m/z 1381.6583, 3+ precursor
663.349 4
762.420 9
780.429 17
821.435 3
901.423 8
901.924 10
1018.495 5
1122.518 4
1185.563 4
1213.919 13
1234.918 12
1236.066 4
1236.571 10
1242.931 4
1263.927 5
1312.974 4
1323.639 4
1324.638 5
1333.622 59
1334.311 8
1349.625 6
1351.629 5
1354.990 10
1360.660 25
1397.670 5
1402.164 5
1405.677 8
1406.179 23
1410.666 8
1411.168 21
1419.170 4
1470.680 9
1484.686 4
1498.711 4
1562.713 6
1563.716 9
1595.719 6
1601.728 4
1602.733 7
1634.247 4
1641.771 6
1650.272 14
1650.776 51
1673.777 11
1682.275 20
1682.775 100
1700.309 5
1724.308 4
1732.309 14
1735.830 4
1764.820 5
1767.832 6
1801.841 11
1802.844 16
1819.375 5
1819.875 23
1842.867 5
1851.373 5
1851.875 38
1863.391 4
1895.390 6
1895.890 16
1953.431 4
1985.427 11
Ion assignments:
* 663.349 = b8-H2O
* 762.420 = b9-H2O
* 780.429 = b9
* 901.423 = y16^2
* 901.924 = y16^2 isotope
* 1018.495 = y9
* 1236.571 = y11
* 1323.639 = b14
* 1324.638 = b14 isotope
* 1333.622 = y12
* 1402.164 = y26-NH3^2
* 1405.677 = b28^2
* 1406.179 = b28^2 isotope
* 1410.666 = y26^2
* 1411.168 = y26^2 isotope
* 1470.680 = y13
* 1601.728 = y14
* 1602.733 = y14 isotope
* 1650.272 = y31-CH4SO^2
* 1650.776 = y31-CH4SO^2 isotope
* 1682.275 = y31^2
* 1801.841 = y16
* 1802.844 = y34^2
* 1819.375 = y35-CH4SO^2
* 1842.867 = y35-NH3^2
* 1851.373 = y35^2
* 1863.391 = b37^2
Plausible peptides: {"SGPLSPAAVPGNQM(ox)PPRPPSGQSDSIMHPSMNQSSIAQDR": 0.90}
Formula: C171H276N54O60S3
Calculated mass: 4141.9368 Da
Mass error: +3.9 ppm
Matched intensity: 46%
Cleavages seen: 11 of 39
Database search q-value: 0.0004
Observed mass: 4141.953 Da
Order taken from the database: S1-S5, A7-V9, P10-M14, P15-D24, S25-I26, S30-M31, N32-A37, Q38-R40

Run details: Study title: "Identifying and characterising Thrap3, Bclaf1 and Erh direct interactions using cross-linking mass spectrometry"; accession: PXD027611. This sample is of Mus musculus origin. Sample details: strain: mouse embryonic stem cells; material: nuclear extract; treatment: DSSO cross-linking; extract: anti-ARID1A immunoprecipitation, high-pH reversed-phase fractionated. The proteins had been digested by trypsin. Precursors were fragmented using CID; instrument: Orbitrap Fusion Lumos.